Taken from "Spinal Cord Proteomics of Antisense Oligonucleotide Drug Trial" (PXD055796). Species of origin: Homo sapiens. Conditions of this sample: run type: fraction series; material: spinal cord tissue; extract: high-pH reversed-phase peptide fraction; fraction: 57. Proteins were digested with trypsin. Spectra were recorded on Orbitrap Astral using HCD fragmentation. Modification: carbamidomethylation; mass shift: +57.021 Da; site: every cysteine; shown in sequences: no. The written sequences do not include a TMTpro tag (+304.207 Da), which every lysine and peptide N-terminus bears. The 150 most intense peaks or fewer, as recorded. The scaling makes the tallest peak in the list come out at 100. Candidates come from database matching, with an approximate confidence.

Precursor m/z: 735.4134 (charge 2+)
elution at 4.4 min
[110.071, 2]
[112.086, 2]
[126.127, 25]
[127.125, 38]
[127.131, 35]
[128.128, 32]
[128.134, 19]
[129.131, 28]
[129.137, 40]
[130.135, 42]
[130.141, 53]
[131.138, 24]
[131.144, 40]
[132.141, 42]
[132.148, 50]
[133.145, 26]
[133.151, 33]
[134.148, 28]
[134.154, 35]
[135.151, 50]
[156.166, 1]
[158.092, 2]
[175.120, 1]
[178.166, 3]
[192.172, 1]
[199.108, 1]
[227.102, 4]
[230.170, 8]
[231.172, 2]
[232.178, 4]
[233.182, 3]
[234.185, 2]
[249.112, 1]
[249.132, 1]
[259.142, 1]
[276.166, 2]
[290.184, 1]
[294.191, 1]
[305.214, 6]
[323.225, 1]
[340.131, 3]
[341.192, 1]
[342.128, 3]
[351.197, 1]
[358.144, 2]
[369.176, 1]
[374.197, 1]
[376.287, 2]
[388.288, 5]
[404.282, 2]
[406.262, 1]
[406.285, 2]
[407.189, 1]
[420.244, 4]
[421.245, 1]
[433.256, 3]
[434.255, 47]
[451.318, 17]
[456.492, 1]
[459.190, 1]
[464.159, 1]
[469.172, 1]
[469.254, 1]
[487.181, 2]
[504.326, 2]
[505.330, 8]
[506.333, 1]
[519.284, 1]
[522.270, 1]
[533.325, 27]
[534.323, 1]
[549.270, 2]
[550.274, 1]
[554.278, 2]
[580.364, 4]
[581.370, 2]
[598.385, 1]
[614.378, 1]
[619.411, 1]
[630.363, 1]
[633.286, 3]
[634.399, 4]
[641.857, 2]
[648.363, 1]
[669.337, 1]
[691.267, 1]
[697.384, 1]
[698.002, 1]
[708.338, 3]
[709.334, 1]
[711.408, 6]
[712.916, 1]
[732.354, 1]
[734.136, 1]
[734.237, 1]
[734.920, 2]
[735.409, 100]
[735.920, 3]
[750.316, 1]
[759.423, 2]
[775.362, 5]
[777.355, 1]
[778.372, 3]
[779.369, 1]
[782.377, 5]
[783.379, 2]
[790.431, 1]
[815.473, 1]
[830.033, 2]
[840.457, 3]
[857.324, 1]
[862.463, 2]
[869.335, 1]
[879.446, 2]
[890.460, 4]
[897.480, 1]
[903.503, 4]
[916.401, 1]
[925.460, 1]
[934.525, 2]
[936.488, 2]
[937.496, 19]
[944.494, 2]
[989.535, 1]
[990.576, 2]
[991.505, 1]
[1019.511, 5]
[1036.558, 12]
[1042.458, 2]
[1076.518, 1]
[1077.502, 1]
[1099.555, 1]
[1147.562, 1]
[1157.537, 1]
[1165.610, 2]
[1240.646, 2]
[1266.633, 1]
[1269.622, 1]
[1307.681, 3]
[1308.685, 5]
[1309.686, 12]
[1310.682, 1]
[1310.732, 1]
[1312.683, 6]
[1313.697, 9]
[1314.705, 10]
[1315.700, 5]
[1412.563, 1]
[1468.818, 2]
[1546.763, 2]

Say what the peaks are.
mz,ion
735.409,parent++
130.141,reporter
132.148,reporter
135.151,reporter
434.255,b_1
130.135,reporter
132.141,reporter
131.144,reporter
129.137,reporter
127.125,reporter
134.154,reporter
127.131,reporter
133.151,reporter
128.128,reporter
129.131,reporter
134.148,reporter
533.325,b_2
133.145,reporter
126.127,reporter
131.138,reporter
937.496,y_5
128.134,reporter
451.318,y_1
1036.558,y_6
505.330,a_2
305.214,tag ion
711.408,y_3
1019.511,b_6
890.460,b_5
227.102,internal PE
580.364,y_2
840.457,y_4
340.131,internal PEM-H2O
759.423,b_4
862.463,a_5
581.370,y_2 isotope
358.144,internal PEM
406.262,a_1
469.254,y_5++
506.333,a_2 isotope
991.505,a_6
199.108,internal PE-CO

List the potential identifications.
1. EVPEMEK (confident, 99%)